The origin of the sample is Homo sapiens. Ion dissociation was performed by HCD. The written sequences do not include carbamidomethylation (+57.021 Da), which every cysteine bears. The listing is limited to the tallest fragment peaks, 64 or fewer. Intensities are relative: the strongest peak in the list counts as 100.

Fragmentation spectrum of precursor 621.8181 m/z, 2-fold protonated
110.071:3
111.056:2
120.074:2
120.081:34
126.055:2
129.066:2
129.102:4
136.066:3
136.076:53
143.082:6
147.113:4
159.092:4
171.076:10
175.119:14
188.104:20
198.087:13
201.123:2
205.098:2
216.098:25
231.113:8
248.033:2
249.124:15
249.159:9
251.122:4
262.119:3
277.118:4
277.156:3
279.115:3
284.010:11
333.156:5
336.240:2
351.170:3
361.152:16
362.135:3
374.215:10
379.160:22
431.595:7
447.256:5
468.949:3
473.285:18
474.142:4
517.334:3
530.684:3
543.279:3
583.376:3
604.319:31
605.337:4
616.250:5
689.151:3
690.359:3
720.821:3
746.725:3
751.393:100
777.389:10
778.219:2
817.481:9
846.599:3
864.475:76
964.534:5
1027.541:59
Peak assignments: Imm-F at 120.08 | Imm-Y at 136.08 | y1 at 175.12 | a2 at 188.10 | b2-H2O at 198.09 | b2 at 216.10 | internal YL-CO at 249.16 | internal FM-CO at 251.12 | internal YL at 277.16 | internal FM at 279.12 | a3 at 351.17 | b3-H2O at 361.15 | b3-NH3 at 362.14 | y3 at 374.22 | b3 at 379.16 | y4 at 473.29 | y5 at 604.32 | y6 at 751.39 | y7 at 864.48 | y8 at 1027.54
Top candidate: NTYLFMVQAR
Reliability: 0.99
Mass error: -0.8 ppm; Share of listed intensity explained: 75%; Cleavages seen: 7 of 9; Source protein: Beta-1,4-galactosyltransferase 6 (B4GALT6, Q9UBX8); Position in protein: 40-49; Neutral mass: 1241.622 Da; Residues the ladder does not order: N1-T2, Q8-A9